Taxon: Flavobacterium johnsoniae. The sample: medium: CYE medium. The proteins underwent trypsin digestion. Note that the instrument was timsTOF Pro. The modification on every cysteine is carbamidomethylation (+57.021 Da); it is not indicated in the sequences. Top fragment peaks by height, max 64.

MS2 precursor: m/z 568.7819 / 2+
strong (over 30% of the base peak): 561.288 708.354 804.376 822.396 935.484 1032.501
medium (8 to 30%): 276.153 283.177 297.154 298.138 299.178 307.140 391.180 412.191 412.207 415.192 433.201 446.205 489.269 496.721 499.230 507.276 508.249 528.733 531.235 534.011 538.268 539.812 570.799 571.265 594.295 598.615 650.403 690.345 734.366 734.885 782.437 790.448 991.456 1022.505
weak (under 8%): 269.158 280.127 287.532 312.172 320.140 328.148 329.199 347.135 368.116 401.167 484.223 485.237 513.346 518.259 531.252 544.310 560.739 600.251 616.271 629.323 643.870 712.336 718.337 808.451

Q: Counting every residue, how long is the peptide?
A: The peptide is 10 residues long.

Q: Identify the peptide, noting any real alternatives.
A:
1. NSLNFGLDEK | firm

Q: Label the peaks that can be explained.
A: 276.153 is y2+, 391.180 is y3+, 561.288 is y5+, 708.354 is y6+, 822.396 is y7+, 935.484 is y8+, 1022.505 is y9+, 690.345 is y6-H2O+, 804.376 is y7-H2O+, 297.154 is b3-H2O+, 298.138 is b3-NH3+, 616.271 is b6-NH3+

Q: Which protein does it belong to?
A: Iron complex outermembrane recepter protein (SAMN05444388_103414, A0A1M5LCE9), residues 188 to 197.